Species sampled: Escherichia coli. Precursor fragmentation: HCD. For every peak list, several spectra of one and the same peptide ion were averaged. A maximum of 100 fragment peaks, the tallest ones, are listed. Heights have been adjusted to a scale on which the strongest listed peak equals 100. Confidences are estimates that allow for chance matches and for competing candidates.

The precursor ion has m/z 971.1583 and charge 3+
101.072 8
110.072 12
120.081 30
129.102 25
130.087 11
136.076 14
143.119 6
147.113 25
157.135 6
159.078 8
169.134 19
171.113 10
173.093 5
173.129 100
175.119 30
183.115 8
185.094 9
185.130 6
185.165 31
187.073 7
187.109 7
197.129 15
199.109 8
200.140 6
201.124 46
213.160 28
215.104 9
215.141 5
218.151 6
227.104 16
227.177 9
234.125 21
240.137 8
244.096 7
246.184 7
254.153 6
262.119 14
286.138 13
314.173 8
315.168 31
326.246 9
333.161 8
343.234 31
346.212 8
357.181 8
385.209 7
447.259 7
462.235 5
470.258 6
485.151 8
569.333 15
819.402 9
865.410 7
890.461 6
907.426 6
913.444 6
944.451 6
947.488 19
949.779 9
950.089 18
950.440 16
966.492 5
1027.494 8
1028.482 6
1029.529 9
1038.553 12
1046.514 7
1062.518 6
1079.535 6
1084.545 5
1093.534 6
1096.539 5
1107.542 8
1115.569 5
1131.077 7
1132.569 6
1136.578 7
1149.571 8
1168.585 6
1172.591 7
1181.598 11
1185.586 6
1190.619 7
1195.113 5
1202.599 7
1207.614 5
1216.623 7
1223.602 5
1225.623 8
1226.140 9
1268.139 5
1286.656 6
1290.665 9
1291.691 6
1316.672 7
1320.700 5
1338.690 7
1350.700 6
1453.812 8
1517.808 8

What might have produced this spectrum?
SLNFATSDNRPLYVIASDGGLLPEPVK with a potassium ion in place of a proton (+37.956 Da); the site is not settled 0.99

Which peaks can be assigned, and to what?
120.081: Imm-F, 129.102: y1-H2O, 130.087: y1-NH3, 136.076: Imm-Y, 143.119: int(GL-CO), 147.113: y1, 157.135: int(IA-CO), 159.078: int(AS), 169.134: int(PV-CO), 171.113: int(GL), 173.093: int(AT), 173.129: a2, 183.115: b2-H2O, 185.130: int(IA), 185.165: int(VI-CO), 197.129: int(PV), 201.124: b2, 213.160: int(VI), 227.177: int(LL), 234.125: int(NF-CO), 246.184: y2, 262.119: int(NF), 315.168: b3, 333.161: int(NFA), 343.234: y3, 447.259: int(YVIA), 462.235: b4, 890.461: y8, 947.488: y9, 950.440: b9, 1029.529: y19-H2O++, 1038.553: y19++, 1062.518: y10, 1096.539: b21++, 1131.077: y21-NH3++, 1132.569: y11-NH3, 1149.571: y11, 1181.598: y22-NH3++, 1185.586: b11-H2O, 1202.599: y12-H2O, 1216.623: y23-H2O++, 1225.623: y23++, 1226.140: y23++ 13C, 1290.665: y24-NH3++, 1316.672: b12

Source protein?
Multicopper oxidase CueO (cueO, P36649), residues 243 to 269.

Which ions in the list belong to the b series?
b2, b3, b4, b9, b12 and b21.